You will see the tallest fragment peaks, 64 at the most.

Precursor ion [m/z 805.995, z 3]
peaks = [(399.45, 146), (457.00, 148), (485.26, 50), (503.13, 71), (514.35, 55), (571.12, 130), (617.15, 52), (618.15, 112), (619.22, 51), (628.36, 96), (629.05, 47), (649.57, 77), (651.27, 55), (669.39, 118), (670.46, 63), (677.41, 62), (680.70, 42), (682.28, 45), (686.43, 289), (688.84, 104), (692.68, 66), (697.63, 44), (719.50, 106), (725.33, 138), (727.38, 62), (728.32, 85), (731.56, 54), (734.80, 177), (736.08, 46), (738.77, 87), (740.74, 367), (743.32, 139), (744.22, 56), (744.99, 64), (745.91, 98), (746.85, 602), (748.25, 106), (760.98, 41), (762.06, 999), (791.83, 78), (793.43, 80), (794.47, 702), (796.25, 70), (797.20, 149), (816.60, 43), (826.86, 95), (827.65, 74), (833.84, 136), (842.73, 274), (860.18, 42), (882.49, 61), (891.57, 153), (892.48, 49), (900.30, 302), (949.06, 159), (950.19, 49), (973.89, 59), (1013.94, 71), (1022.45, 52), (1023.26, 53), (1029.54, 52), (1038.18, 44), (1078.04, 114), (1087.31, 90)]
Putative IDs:
1) QDEM[+15.9949]DES[+79.9663]DDDLDDKPSPIKK: firm
Molecular formula: C94H151N24O46PS
Backbone bonds with an ion: 11 of 19
Protein match: Arf-GAP with SH3 domain, ANK repeat and PH domain-containing protein 1 (Asap1, Q9QWY8)
Protein positions: 726-745
Taxon: Mus musculus
Annotated peaks: 399.45 is y7^2; 457.00 is y8^2; 485.26 is y4; 503.13 is b4-NH3; 571.12 is y10^2; 617.15 is b5-H2O; 618.15 is b5-NH3; 619.22 is b5-NH3 M+1; 628.36 is y11^2; 669.39 is y6; 670.46 is y6 M+1; 743.32 is y13^2; 826.86 is y14^2; 842.73 is y15-H3PO4^2; 891.57 is y15^2; 900.30 is y16-H3PO4^2; 949.06 is y16^2; 1038.18 is y18-H3PO4^2; 1078.04 is y18-H2O^2; 1087.31 is y18^2

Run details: The specimen is from Mus musculus. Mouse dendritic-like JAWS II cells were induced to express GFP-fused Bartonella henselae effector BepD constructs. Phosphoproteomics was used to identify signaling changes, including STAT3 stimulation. The sample: strain: JAWS II; extract: TiO2 phosphopeptide enrichment. Spectrometer: LTQ Orbitrap Elite. Fragments were measured at unit resolution, so match them within 0.5 m/z.